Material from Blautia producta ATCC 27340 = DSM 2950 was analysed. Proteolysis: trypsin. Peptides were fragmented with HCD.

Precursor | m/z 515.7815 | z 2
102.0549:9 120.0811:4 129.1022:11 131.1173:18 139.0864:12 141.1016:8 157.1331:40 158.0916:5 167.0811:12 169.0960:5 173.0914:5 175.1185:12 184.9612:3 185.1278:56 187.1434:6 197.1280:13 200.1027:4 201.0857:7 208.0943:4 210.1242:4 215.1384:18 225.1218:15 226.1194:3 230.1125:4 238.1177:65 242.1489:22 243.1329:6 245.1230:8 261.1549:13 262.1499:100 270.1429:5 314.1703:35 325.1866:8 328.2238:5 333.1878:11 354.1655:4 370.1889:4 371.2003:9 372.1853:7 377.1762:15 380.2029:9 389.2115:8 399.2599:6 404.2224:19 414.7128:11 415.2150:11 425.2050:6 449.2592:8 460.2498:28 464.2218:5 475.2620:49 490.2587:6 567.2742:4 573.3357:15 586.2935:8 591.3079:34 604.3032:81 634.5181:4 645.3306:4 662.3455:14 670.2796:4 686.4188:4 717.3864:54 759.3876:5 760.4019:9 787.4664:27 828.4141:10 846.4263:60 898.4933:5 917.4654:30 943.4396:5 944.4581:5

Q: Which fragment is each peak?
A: 175.1185 y1, 262.1499 y2, 333.1878 y3, 404.2224 y4, 475.2620 y5, 604.3032 y6, 717.3864 y7, 846.4263 y8, 917.4654 y9, 185.1278 b2, 314.1703 b3, 158.0916 y1-NH3, 245.1230 y2-NH3, 586.2935 y6-H2O, 828.4141 y8-H2O, 414.7128 y8-H2O^2, 157.1331 a2, 173.0914 internal-AE-CO, 201.0857 internal-AE, 215.1384 internal-EI-CO, 225.1218 internal-EI-H2O, 230.1125 internal-AAS, 243.1329 internal-EI, 102.0549 E immonium, 415.2150 y8-H2O^2+i

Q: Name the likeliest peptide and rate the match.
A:
1. LAEIEAAASR: 99%
Probable co-eluting peptide: IQTLIAQNK (2+, m/z 514.81): 242.1489 b2, 261.1549 y2, 389.2115 y3, 460.2498 y4, 573.3357 y5, 686.4188 y6, 787.4664 y7